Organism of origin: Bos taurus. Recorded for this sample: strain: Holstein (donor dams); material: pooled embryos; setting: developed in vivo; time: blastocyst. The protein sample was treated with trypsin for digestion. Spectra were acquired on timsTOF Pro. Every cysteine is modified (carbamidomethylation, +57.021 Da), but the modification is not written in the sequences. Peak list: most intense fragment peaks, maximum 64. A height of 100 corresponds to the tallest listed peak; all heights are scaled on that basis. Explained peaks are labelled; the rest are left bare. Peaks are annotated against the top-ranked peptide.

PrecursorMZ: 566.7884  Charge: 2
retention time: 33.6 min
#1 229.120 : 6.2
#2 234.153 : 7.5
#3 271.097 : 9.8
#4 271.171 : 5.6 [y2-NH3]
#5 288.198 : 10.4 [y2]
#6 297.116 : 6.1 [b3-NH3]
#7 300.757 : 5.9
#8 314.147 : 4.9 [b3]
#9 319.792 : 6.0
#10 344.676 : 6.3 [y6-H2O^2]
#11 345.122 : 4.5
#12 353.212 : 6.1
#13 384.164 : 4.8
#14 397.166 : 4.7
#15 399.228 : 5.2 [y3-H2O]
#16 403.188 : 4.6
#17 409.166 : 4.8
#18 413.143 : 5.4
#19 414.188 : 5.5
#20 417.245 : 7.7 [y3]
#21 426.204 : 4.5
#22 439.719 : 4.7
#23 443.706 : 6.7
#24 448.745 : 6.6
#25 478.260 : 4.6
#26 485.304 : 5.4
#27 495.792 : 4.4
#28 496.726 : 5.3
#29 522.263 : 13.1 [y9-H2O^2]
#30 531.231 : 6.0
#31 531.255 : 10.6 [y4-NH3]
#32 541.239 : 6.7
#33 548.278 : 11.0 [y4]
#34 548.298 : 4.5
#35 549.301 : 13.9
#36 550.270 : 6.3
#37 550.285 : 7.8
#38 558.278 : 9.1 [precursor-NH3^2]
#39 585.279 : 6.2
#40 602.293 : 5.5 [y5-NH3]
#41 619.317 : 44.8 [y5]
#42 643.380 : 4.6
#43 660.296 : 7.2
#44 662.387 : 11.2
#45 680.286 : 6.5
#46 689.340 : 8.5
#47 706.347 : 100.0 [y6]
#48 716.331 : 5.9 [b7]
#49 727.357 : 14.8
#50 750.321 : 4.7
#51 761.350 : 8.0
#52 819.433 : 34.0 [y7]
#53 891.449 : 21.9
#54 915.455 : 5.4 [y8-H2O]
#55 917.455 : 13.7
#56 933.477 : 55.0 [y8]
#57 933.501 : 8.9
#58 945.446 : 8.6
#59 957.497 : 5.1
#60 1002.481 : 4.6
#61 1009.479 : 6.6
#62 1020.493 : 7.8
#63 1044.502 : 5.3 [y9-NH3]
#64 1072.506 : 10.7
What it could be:
1. AQNLSAMEIR [near certain]
Modifications: none
Formula: C46H81N15O16S
Calculated mass: 1131.5706 Da
Precursor mass error: -7.4 ppm
Intensity explained: 52%
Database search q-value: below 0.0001
From protein: Isoleucine--tRNA ligase, mitochondrial (IARS2, G3MWG4)
Position in protein: 172-181
Species: Bos taurus
Observed mass: 1131.562 Da
Order taken from the database: A1-Q2, I9-R10
Probable second peptide in the scan: LENDIAAIM[Oxidation]K/2 at m/z 567.29, with y5 549.301; b5 585.279; y6 662.387; b7 727.357; y8 891.449; y9 1020.493